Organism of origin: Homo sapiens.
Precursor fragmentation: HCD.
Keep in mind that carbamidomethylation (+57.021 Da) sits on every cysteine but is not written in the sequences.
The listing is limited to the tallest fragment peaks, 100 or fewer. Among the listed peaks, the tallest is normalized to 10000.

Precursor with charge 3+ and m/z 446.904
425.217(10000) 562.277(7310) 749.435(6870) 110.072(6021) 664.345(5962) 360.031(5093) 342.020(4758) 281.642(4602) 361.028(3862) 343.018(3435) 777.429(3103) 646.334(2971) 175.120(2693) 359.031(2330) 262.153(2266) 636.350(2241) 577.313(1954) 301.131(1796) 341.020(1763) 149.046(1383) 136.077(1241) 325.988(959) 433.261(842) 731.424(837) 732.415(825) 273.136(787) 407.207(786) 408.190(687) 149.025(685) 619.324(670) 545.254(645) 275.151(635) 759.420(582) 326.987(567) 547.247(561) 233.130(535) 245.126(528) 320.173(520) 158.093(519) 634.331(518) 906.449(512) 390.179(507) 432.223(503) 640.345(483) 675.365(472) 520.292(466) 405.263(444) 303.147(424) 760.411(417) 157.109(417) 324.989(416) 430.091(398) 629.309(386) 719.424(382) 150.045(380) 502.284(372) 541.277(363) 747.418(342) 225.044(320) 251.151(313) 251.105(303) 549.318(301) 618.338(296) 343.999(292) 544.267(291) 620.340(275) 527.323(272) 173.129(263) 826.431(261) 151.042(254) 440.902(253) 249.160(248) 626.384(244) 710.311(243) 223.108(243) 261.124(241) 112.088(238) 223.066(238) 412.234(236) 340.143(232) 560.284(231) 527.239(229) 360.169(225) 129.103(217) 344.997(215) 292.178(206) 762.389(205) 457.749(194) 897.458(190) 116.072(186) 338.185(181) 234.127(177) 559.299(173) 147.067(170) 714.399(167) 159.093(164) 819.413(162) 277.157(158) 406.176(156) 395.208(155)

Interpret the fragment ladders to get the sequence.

The precursor m/z of 446.904 at charge 3+ translates to a neutral mass of 1337.690 Da.

y-ion ladder, read starting at the C-terminus, from H2O plus a proton (19.018):
y1 175.120: +156.102 = R
y2 262.153: +87.033 = S
y3 425.217: +163.064 = Y
y4 562.277: +137.060 = H
y5 675.365: +113.088 = L/I
y6 762.389: +87.024 = S
y7 819.413: +57.024 = G
y8 906.449: +87.036 = S
From the last y ion to the whole peptide (MH+): 432.25 = a gap that this step does not resolve

The b ions, taken from the N-terminus, build up from a proton (1.007):
b2 320.173: +319.166 = tentatively R + Y, order unknown
b3 433.261: +113.088 = L/I
b4 520.292: +87.031 = S
b5 577.313: +57.021 = G
b6 664.345: +87.032 = S
b7 777.429: +113.084 = L/I

These singly charged ions give only part of the sequence: [319.166]LSGSLHYSR. Read L as L or I.

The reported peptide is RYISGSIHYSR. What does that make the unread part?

RY accounts for the 319.166 gap (calc. 319.164).
Whole peptide: calculated 1337.684 Da, measured 1337.690.

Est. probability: 99%
What each peak is: 175.120 = y1; 262.153 = y2; 425.217 = y3; 562.277 = y4; 281.642 = y4++; 675.365 = y5; 338.185 = y5++; 762.389 = y6; 819.413 = y7; 906.449 = y8; 320.173 = b2; 433.261 = b3; 520.292 = b4; 577.313 = b5; 664.345 = b6; 777.429 = b7; 457.749 = b8++; 157.109 = y1-H2O; 158.093 = y1-NH3; 245.126 = y2-NH3; 407.207 = y3-H2O; 408.190 = y3-NH3; 544.267 = y4-H2O; 545.254 = y4-NH3; 303.147 = b2-NH3; 502.284 = b4-H2O; 559.299 = b5-H2O; 560.284 = b5-NH3; 646.334 = b6-H2O; 759.420 = b7-H2O; 760.411 = b7-NH3; 897.458 = b8-NH3; 292.178 = a2; 405.263 = a3; 549.318 = a5; 636.350 = a6; 749.435 = a7; 440.902 = precursor-H2O+++; 223.108 = int. YS-CO; 249.160 = int. YI-CO; 251.105 = int. YS; 251.151 = int. IH; 273.136 = int. HY-CO; 277.157 = int. YI; 301.131 = int. HY; 395.208 = int. GSIH; 110.072 = imm(H); 112.088 = imm(R-NH3); 136.077 = imm(Y)